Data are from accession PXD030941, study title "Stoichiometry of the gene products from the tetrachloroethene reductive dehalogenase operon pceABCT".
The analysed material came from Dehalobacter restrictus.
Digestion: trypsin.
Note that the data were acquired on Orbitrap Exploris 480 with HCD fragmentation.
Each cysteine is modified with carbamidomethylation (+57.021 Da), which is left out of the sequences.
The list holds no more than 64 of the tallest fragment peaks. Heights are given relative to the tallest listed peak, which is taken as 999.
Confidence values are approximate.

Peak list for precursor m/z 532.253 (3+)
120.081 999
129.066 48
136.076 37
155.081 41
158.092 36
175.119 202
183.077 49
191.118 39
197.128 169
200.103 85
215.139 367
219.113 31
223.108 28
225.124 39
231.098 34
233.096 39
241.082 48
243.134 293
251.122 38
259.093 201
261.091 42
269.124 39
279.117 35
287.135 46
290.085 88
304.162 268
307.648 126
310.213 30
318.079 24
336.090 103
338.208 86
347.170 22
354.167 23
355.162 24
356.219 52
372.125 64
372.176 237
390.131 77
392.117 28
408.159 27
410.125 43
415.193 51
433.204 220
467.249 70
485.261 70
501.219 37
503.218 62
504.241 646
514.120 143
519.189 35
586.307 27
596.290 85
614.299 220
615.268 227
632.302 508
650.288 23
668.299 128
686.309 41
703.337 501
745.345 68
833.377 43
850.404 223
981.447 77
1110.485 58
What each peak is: 120.081: F immonium; 158.092: y1-17; 175.119: y1; 191.118: internal FA-28; 200.103: internal AQ; 215.139: a2; 219.113: internal FA; 225.124: b2-18; 231.098: internal EE-28; 233.096: internal EM-28; 241.082: internal EE-18; 243.134: b2; 251.122: internal MF-28; 259.093: internal EE; 261.091: internal EM; 279.117: internal MF; 287.135: y2-17; 304.162: y2; 307.648: y5-18^2; 338.208: b3-18; 347.170: internal FAQ; 354.167: internal IEE-18; 356.219: b3; 372.125: internal EEM-18; 372.176: internal IEE; 390.131: internal EEM; 408.159: internal EMF; 415.193: y3-18; 433.204: y3; 467.249: b4-18; 485.261: b4; 503.218: internal IEEM; 504.241: y4; 586.307: a5; 596.290: b5-18; 614.299: b5; 615.268: y5-17; 632.302: y5; 668.299: y11-17^2; 686.309: y6-17; 703.337: y6; 745.345: b6; 833.377: y7-17; 850.404: y7; 981.447: y8; 1110.485: y9
Peptide: EIIEEMFAQAEER
Certainty: 0.99
Modifications: none | Monoisotopic mass: 1593.7345 Da | Bonds covered: 11 of 12 | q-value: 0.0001 | Species: Dehalobacter restrictus | Measured neutral mass: 1593.737 Da | Order taken from the database: E1-I2